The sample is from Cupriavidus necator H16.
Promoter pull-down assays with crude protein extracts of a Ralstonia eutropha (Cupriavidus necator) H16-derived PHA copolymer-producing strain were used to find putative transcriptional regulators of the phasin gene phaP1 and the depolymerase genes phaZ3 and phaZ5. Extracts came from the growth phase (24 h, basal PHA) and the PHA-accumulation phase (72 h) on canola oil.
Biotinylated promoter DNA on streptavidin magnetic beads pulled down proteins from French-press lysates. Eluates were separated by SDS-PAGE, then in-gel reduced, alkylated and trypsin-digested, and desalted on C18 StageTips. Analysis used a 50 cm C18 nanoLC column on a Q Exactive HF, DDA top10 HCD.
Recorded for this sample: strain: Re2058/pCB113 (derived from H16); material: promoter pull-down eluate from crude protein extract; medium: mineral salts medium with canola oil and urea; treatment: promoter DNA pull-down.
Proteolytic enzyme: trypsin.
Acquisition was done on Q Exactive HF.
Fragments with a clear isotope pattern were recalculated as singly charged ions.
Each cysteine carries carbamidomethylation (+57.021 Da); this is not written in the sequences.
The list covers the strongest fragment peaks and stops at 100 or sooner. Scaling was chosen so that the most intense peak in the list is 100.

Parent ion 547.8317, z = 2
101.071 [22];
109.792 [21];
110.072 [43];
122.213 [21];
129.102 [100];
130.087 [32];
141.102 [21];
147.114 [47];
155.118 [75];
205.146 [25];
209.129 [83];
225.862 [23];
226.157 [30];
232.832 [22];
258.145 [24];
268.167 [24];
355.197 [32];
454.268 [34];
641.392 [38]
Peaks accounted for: 147.114 y1; 641.392 y6; 226.157 b2; 355.197 b3; 454.268 b4; 129.102 y1-H2O; 130.087 y1-NH3; 258.145 y2-NH3; 209.129 b2-NH3; 268.167 internal PVA; 101.071 imm. Q
Peptide: (+26.02)-AKEVPVAVQK
Confidence: 35%